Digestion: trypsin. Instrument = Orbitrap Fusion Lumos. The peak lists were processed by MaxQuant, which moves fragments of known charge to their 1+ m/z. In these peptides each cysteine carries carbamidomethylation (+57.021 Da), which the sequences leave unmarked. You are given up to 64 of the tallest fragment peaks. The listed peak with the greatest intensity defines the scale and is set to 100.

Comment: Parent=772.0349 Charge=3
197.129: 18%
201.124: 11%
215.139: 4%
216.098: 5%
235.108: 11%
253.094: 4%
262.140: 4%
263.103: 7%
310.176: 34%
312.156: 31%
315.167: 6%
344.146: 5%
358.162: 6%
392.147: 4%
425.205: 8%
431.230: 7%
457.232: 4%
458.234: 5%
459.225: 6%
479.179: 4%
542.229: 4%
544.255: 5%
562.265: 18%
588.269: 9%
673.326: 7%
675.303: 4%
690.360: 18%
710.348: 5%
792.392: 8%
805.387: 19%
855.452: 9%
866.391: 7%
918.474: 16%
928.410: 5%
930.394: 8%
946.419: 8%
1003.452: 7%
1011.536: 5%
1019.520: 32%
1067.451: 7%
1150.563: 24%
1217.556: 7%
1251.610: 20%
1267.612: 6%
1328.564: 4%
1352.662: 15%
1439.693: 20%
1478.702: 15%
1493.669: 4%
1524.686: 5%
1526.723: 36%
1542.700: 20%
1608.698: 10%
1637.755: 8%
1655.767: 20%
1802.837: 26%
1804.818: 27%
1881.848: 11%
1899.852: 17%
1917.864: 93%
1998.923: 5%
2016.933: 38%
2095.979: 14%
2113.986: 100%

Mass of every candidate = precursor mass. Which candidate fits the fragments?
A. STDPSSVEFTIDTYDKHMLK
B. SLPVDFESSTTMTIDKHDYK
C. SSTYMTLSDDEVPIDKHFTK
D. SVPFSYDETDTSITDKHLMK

(B)

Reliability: 99%
Marked peaks: internal PV at 197.129, b2 at 201.124, internal TI at 215.139, internal DF-CO at 235.108, internal HD at 253.094, internal DF at 263.103, y2 at 310.176, internal PVD at 312.156, internal DFE at 392.147, y3 at 425.205, internal PVDF at 459.225, internal DFES at 479.179, y4-H2O at 544.255, y4 at 562.265, internal PVDFE at 588.269, internal PVDFES at 675.303, y5 at 690.360, y6 at 805.387, y7 at 918.474, y8 at 1019.520, y9 at 1150.563, y10 at 1251.610, y11 at 1352.662, y12 at 1439.693, y13 at 1526.723, y14-H2O at 1637.755, y14 at 1655.767, y15 at 1802.837, y16-H2O at 1899.852, y16 at 1917.864, y17-H2O at 1998.923, y17 at 2016.933, y18-H2O at 2095.979, y18 at 2113.986